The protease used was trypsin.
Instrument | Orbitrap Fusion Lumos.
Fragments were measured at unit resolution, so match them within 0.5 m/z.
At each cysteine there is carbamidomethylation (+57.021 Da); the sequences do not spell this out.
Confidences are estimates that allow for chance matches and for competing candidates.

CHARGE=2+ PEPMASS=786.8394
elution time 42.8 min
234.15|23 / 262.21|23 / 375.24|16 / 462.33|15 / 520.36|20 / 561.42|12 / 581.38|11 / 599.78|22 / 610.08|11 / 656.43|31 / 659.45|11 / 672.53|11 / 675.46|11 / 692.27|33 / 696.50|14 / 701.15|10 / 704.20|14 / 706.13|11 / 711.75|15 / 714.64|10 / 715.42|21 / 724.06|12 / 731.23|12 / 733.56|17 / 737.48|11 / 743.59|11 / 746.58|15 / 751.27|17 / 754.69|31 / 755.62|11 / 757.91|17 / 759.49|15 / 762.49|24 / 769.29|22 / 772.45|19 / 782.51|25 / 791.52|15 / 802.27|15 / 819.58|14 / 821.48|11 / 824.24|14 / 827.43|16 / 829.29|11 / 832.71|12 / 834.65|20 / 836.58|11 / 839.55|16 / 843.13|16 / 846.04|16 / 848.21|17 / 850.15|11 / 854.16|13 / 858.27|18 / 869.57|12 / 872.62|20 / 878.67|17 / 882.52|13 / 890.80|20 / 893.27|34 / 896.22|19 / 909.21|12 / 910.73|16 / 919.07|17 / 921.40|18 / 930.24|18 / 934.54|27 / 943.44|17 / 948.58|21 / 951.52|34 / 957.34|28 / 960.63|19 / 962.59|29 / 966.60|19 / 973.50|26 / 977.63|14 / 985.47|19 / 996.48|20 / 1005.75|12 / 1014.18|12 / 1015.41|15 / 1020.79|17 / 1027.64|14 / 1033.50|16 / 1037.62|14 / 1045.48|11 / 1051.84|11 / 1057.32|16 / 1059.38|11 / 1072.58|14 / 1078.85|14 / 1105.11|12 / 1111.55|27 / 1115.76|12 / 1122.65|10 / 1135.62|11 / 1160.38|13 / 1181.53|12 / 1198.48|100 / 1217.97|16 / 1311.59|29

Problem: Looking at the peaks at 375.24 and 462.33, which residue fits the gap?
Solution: A residue mass of 87.03, that of serine (S), matches the observed gap of 87.09.

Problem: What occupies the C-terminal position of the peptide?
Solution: Arginine, R.

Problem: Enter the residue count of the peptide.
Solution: Its length is 13 residues.

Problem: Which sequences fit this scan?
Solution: NFISCCVGDGCKR
Probability: 0.99

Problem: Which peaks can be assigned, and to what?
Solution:
a2 234.15
b2 262.21
b3 375.24
b4 462.33
y4 520.36
y10 2+ 599.78
y11 2+ 656.43
y6 692.27
y7 791.52
b8-NH3 921.40
y8 951.52
y9 1111.55
y10-NH3 1181.53
y10 1198.48
y11 1311.59

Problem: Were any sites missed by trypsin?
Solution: Cleavage did not occur after K12; the total is 1.